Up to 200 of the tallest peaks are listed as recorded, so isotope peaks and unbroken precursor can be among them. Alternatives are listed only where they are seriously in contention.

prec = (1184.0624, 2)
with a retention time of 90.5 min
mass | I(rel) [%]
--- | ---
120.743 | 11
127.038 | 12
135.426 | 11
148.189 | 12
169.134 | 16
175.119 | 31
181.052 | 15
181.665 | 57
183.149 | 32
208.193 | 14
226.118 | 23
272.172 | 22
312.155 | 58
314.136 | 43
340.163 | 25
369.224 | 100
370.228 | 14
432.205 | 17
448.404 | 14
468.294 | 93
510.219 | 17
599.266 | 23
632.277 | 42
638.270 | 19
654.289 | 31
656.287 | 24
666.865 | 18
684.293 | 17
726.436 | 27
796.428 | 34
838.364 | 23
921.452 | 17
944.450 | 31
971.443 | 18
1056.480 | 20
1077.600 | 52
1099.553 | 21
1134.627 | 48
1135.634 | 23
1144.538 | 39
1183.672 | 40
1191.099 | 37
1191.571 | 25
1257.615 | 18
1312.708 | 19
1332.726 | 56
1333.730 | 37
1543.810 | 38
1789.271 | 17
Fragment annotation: 175.119: y1 | 272.172: y2 | 432.205: y3 | 632.277: y5 | 944.450: y8 | 1144.538: y10 | 1257.615: y11 | 314.136: b3 | 1056.480: y9-17
Ranked matches:
1) TDPIPVDQEDLAEQAIAEC(+57.02)PR 90%
Modifications: carbamidomethylation on C19; Molecular formula: C99H159N27O38S; Monoisotopic mass: 2366.1060 Da; Precursor mass error: +1.8 ppm; Explained intensity: 18%; Backbone bonds with an ion: 8 of 20; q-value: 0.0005; From protein: Ferredoxin (fdxD, I6X7H4); Position in protein: 36-56; Measured neutral mass: 2366.110 Da; Order not fixed by the main ion series: T1-P3, I4-D10, A12-E13, Q14-I16, A17-E18
Probable second peptide in the scan: TEPVDSEAGVALPSPQNGEQPNPTGPALNVDVPPR [z=3] - 369.224: y3 | 468.294: y4 | 796.428: y7 | 1077.600: y10 | 1134.627: y11 | 1332.726: y13 | 1543.810: y15

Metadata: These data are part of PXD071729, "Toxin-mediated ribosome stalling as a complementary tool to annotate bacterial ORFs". Derived from Mycobacterium tuberculosis H37Rv. The digesting enzyme was trypsin. Instrument of acquisition: Orbitrap Eclipse.